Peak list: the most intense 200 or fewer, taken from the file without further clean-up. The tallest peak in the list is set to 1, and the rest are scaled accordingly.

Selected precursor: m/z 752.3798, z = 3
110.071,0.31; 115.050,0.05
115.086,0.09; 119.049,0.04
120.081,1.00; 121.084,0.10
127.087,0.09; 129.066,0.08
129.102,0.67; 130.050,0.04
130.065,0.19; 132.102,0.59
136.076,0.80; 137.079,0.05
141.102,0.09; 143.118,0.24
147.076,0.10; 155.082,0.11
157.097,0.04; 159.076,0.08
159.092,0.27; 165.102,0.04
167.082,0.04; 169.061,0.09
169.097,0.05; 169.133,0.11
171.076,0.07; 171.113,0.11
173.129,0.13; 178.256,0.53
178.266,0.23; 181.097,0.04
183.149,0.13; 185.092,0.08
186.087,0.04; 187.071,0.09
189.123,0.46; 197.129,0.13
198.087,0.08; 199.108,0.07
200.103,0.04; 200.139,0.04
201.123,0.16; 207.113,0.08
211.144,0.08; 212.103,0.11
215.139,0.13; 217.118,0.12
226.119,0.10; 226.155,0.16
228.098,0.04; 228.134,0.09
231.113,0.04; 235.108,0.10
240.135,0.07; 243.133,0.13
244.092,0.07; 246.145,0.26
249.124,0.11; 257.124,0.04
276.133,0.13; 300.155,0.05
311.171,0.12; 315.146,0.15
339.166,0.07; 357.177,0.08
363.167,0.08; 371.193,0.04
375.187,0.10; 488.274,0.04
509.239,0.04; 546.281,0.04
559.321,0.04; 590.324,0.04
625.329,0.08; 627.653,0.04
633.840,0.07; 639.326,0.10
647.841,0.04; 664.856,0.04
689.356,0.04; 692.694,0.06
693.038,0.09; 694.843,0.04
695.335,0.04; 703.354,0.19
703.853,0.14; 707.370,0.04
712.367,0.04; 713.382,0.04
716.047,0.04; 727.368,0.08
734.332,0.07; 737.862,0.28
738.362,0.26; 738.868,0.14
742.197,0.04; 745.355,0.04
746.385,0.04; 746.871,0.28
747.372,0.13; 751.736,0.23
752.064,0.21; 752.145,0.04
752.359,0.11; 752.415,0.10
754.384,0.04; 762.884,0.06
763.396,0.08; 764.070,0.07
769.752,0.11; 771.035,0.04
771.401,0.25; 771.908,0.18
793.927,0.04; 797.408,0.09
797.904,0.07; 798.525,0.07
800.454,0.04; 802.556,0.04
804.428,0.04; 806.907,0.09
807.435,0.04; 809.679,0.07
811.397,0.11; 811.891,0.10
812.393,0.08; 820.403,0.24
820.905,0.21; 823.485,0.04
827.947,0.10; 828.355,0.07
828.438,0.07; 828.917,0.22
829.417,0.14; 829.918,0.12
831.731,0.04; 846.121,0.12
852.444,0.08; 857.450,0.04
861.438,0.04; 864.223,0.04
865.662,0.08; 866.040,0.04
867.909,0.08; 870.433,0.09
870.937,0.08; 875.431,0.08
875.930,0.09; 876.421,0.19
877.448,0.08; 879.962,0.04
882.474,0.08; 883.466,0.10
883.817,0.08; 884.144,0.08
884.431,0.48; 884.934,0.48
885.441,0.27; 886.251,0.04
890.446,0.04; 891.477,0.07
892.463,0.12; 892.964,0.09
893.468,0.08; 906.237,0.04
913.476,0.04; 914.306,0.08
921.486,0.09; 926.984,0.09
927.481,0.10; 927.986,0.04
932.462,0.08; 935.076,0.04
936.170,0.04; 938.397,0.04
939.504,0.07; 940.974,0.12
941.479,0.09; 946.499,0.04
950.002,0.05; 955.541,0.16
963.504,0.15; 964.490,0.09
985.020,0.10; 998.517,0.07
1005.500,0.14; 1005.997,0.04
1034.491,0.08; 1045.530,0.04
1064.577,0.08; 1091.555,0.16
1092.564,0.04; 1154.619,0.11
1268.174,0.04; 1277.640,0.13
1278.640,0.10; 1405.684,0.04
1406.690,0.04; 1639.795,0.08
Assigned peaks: 132.102 y1 +L, 189.123 y2 +G, 246.145 y3 +G, 375.187 y4 +E, 488.274 y5 +L, 763.396 y7 +FQ, 509.239 b5, 892.463 b8 +NRI, 963.504 b9 +A, 1091.555 b10 +Q, 546.281 b10++, 1277.640 b11 +W, 639.326 b11++, 1405.684 b12 +Q, 703.354 b12++, 746.871 b13++ +S, 1639.795 b14 +F, 820.403 b14++, 884.431 b15++ +Q, 940.974 b16++ +L, 1005.500 b17++ +E, 171.113 y2-H2O, 228.134 y3-H2O, 357.177 y4-H2O, 875.431 b8-NH3, 694.843 b12-NH3++, 737.862 b13-H2O++, 811.397 b14-H2O++, 932.462 b16-NH3++, 244.092 internal-EGG, 300.155 internal-LEG, 363.167 internal-QSF, 371.193 internal-QLE, 120.081 imm F, 159.092 imm W, 121.084 imm F 13C, 703.853 b12++ 13C, 738.362 b13-H2O++ 13C, 738.868 b13-H2O++ 13C2, 747.372 b13++ 13C, 811.891 b14-H2O++ 13C, 812.393 b14-H2O++ 13C2, 820.905 b14++ 13C, 884.934 b15++ 13C, 885.441 b15++ 13C2, 893.468 b8 13C, 941.479 b16++ 13C, 1005.997 b17++ 13C, 1092.564 b10 13C, 1278.640 b11 13C, 1406.690 b12 13C
Proposed sequence: [Gln->pyro-Glu]-QDPKGNRIAQWQSFQLEGGL
Posterior probability: 99%
Also possible: nothing close
PTMs: cyclisation to pyroglutamate on the N-terminus; Protein: Alpha-2-macroglobulin (A2M, P01023); Taxon: Homo sapiens; Neutral mass: 2254.118 Da

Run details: Source organism: Homo sapiens. These peptides were analyzed without prior protease digestion. Recorded with HCD fragmentation (instrument: Orbitrap Fusion Lumos).